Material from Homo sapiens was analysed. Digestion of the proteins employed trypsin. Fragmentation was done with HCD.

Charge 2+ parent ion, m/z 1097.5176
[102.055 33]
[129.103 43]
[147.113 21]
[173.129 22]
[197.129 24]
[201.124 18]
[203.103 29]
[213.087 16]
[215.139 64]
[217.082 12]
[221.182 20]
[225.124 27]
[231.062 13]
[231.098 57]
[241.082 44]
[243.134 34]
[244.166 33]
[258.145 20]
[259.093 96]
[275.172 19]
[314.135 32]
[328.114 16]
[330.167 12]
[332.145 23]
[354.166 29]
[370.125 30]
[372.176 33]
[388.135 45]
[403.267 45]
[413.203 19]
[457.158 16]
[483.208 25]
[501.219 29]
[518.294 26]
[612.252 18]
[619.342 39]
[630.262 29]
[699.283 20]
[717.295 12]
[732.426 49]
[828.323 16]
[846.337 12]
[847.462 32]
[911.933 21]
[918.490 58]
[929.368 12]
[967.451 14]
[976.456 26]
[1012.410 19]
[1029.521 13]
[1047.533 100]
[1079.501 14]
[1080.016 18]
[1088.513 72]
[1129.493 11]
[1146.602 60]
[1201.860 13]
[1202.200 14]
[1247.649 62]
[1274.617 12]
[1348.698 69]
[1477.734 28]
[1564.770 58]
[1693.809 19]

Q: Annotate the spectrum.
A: 102.06 a1+, 129.10 y1-H2O+, 147.11 y1+, 173.13 int(TV-CO), 201.12 int(TV), 203.10 int(TT), 213.09 int(ET-H2O), 215.14 a2+, 217.08 int(ES), 225.12 b2-H2O+, 231.10 int(ET), 241.08 int(EE-H2O), 243.13 b2+, 258.15 y2-NH3+, 259.09 int(EE), 275.17 y2+, 314.14 int(ETT-H2O), 330.17 int(TVE), 332.15 int(ETT), 354.17 b3-H2O+, 370.13 int(EEE-H2O), 372.18 b3+, 388.14 int(EEE), 403.27 y3+, 483.21 b4-H2O+, 501.22 b4+, 518.29 y4+, 612.25 b5-H2O+, 619.34 y5+, 630.26 b5+, 699.28 b6-H2O+, 717.30 b6+, 732.43 y6+, 828.32 b7-H2O+, 846.34 b7+, 911.93 y16++, 918.49 y8+, 929.37 b8-H2O+, 967.45 y17-H2O++, 976.46 y17++, 1029.52 y9-H2O+, 1047.53 y9+, 1088.51 p-H2O++, 1129.49 b10-H2O+, 1146.60 y10+, 1247.65 y11+, 1348.70 y12+, 1477.73 y13+, 1564.77 y14+, 1693.81 y15+

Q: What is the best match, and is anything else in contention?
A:
1) EIEEESETTVEADLTDKQK (0.99)